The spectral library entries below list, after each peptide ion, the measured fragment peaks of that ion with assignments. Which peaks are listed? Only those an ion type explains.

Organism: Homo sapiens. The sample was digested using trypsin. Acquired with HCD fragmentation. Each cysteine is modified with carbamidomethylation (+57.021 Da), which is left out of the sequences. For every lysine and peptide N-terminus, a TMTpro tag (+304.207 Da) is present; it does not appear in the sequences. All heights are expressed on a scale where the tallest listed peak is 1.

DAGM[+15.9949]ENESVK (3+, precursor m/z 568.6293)
824.3792  0.11 <b5>, 796.3860  0.06 <a5>, 760.3798  0.06 <b5-64>, 695.3347  0.24 <b4>
637.4204  0.20 <y3>, 631.3341  0.14 <b4-64>, 550.3875  0.21 <y2>, 548.2983  0.63 <b3>
491.2791  0.12 <b2>, 451.3203  1.00 <y1>, 420.2430  0.13 <b1>, 305.2146  0.33 <intact tag>
P(correct): 99%

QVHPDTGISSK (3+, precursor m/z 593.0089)
1108.6163  0.18 <y8>, 1090.6007  0.03 <y8-18>, 1011.5651  0.11 <y7>, 896.5375  0.17 <y6>
881.4843  0.03 <b5>, 795.4908  0.24 <y5>, 738.4681  0.11 <y4>, 669.4010  0.75 <b3>
641.4059  0.34 <a3>, 625.3842  0.93 <y3>, 614.3343  0.04 <y9-18^2+>, 607.3718  0.04 <y3-18>
554.8114  0.05 <y8^2+>, 545.8077  0.04 <y8-18^2+>, 538.3527  0.31 <y2>, 532.3422  1.00 <b2>
520.2789  0.19 <b7^2+>, 511.2732  0.14 <b7-18^2+>, 504.3478  0.24 <a2>, 491.7682  0.04 <b6^2+>
482.7643  0.07 <b6-18^2+>, 451.3214  0.26 <y1>, 441.2442  0.30 <b5^2+>, 433.2741  0.78 <b1>
405.2807  0.08 <a1>, 371.1560  0.20 <int PDTG>, 335.2045  0.24 <b3^2+>, 314.1346  0.12 <int PDT>
305.2151  0.11 <intact tag>, 296.1243  0.06 <int PDT-18>, 274.1027  0.04 <int DTG>, 256.0930  0.04 <int DTG-18>
237.1347  0.03 <int VH>, 235.1191  0.04 <int HP>, 213.0869  0.27 <int PD>, 209.1398  0.03 <int VH-28>
185.0921  0.09 <int PD-28>, 110.0713  0.95 <imm. H>
P(correct): 99%

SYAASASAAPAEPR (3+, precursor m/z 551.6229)
956.4788  0.06 <y10>, 942.4840  0.05 <b7>, 924.4729  0.13 <b7-18>, 869.4446  0.08 <y9>
855.4508  0.07 <b6>, 837.4391  0.05 <b6-18>, 798.4086  0.37 <y8>, 784.4142  0.22 <b5>
766.4039  0.46 <b5-18>, 711.3760  0.26 <y7>, 697.3832  0.76 <b4>, 669.3907  0.04 <a4>
640.3395  0.37 <y6>, 626.3465  1.00 <b3>, 598.3503  0.07 <a3>, 569.3026  0.93 <y5>
555.3095  0.48 <b2>, 537.3006  0.05 <b2-18>, 527.3135  0.06 <a2>, 472.2515  0.17 <y4>
392.2475  0.15 <b1>, 305.2147  0.09 <intact tag>, 298.1395  0.10 <int PAE>, 285.1553  0.24 <y5^2+>
272.1714  0.82 <y2>, 255.1448  0.25 <y2-17>, 230.1132  0.04 <int AAS>, 212.1027  0.13 <int AAS-18>
175.1186  0.16 <y1>, 169.0969  0.10 <int AP>, 159.0761  0.22 <int AS>, 141.1020  0.09 <int AP-28>
141.0656  0.12 <int AS-18>, 136.0754  0.09 <imm. Y>, 112.0871  0.05 <imm. R-17>
P(correct): 99%

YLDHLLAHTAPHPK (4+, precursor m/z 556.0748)
1131.6532  0.04 <b7 iso1>, 1130.6512  0.03 <b7>, 1059.6143  0.03 <b6>, 946.5312  0.03 <b5>
833.4475  0.09 <b4>, 782.4847  0.10 <y4>, 696.3884  0.52 <b3>, 676.3787  0.06 <b9-18^2+ iso1>
675.8787  0.04 <b9-18^2+>, 638.8793  0.03 <y9^2+ iso1>, 638.3790  0.03 <y9^2+>, 581.8362  0.02 <y8^2+>
581.3621  0.05 <b2>, 565.8300  0.06 <b7^2+>, 548.3729  0.61 <y2>, 530.3117  0.06 <b6^2+>
473.7694  0.08 <b5^2+>, 468.2783  0.07 <b1>, 451.3204  0.21 <y1>, 423.2380  0.03 <b8^3+>
417.2279  0.27 <b4^2+>, 343.2196  0.03 <y3^2+>, 310.1514  0.05 <int AHT>, 305.2148  0.05 <intact tag>
292.1408  0.03 <int AHT-18>, 274.6904  0.13 <y2^2+>, 239.1136  0.03 <int HT>, 235.1188  0.10 <int PH>
209.1032  0.04 <int AH>, 207.1239  0.14 <int PH-28>, 169.0968  0.03 <int AP>, 136.0756  0.11 <imm. Y>
110.0712  1.00 <imm. H>
P(correct): 99%

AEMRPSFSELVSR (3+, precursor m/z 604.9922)
1021.5294  0.99 <y9>, 1004.5164  0.18 <y9-17>, 1003.5138  0.11 <y9-18>, 924.4765  0.20 <y8>
837.4474  0.16 <y7>, 820.4223  0.12 <y7-17>, 775.4086  0.17 <b4-17>, 726.8779  0.13 <b10^2+>
690.3762  0.25 <y6>, 670.3362  0.25 <b9^2+>, 654.8393  0.29 <y11^2+>, 636.3364  0.11 <b3>
599.3224  0.09 <parent-17^3+>, 505.2956  0.58 <b2>, 477.3002  0.17 <a2>, 474.3029  0.38 <y4>
396.7226  0.24 <b4^2+>, 376.2531  0.19 <b1>, 361.2205  0.09 <y3>, 305.2147  0.12 <intact tag>
262.1505  0.13 <y2>, 245.1244  0.32 <y2-17>, 175.1188  1.00 <y1>, 158.0923  0.30 <y1-17>
120.0807  0.23 <imm. F>, 112.0870  0.31 <imm. R-17>
P(correct): 99%

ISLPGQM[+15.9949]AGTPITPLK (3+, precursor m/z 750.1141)
972.6412  0.21 <y6>, 900.5480  0.20 <b6>, 872.5536  0.04 <a6>, 772.4888  0.11 <b5>
762.5054  0.35 <y4>, 661.4572  1.00 <y3>, 618.4150  0.97 <b3>, 600.4041  0.19 <b3-18>
590.4203  0.12 <a3>, 564.4047  0.14 <y2>, 505.3315  0.39 <b2>, 501.2113  0.04 <int PGQM[+15.9949]A>
487.3210  0.07 <b2-18>, 451.3207  0.48 <y1>, 430.1755  0.11 <int PGQM[+15.9949]>, 418.2997  0.23 <b1>
390.3046  0.06 <a1>, 381.7563  0.07 <y4^2+>, 331.2329  0.11 <y3^2+>, 312.1916  0.21 <int TPI>
305.2153  0.10 <intact tag>, 294.1812  0.04 <int TPI-18>, 283.1399  0.28 <int PGQ>, 219.0797  0.06 <int M[+15.9949]A>
215.1388  0.06 <int IT>, 211.1439  0.25 <int LP>, 199.1078  0.05 <int TP>, 183.1491  0.39 <int LP-28>
171.1128  0.04 <int TP-28>, 159.0761  0.04 <int GT>, 155.0812  0.06 <int PG>
P(correct): 99%